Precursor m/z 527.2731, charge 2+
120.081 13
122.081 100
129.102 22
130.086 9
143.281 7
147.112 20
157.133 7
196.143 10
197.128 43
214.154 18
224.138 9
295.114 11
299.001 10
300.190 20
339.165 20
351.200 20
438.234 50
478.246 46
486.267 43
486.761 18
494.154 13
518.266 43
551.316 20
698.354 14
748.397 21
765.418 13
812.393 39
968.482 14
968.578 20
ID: QLNM(+15.99)LSGFK
ID confidence: high, 99%
Mods: oxidation on M4
Calculated monoisotopic mass: 1052.5325 Da
Mass error: -0.8 ppm
Matched intensity: 46%
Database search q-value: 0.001
Protein match: Bromodomain-containing protein (SS50377_13336, V6LS61)
Location: 221-229
Species: Spironucleus salmonicida
Order not fixed by the main ion series: Q1-L2, G7-F8
Marked peaks: 147.11 (y(1)) | 351.20 (y(3)) | 438.23 (y(4)) | 551.32 (y(5)) | 698.35 (y(6)) | 812.39 (y(7)) | 129.10 (y(1)-18) | 130.09 (y(1)-17) | 748.40 (y(7)-64) | 224.14 (b(2)-18) | 339.17 (b(3)-17) | 214.15 (a(2)) | 518.27 (p-18^2) | 120.08 (Imm-F)

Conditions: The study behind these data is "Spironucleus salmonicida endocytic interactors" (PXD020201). Biological source: Spironucleus salmonicida. The study looks at the endocytic system of Giardia lamblia and related metamonads, including clathrin heavy chain (CHC) and light chain across lineages. For Spironucleus salmonicida, HA-tagged CHC interactors were identified by native (non-cross-linked) co-immunoprecipitation, with co-IPs from non-transgenic wild-type parasites as controls. The sample: extract: native anti-HA co-immunoprecipitation eluate. The proteins had been digested by trypsin. Tandem mass spectra were obtained on Orbitrap Fusion Lumos.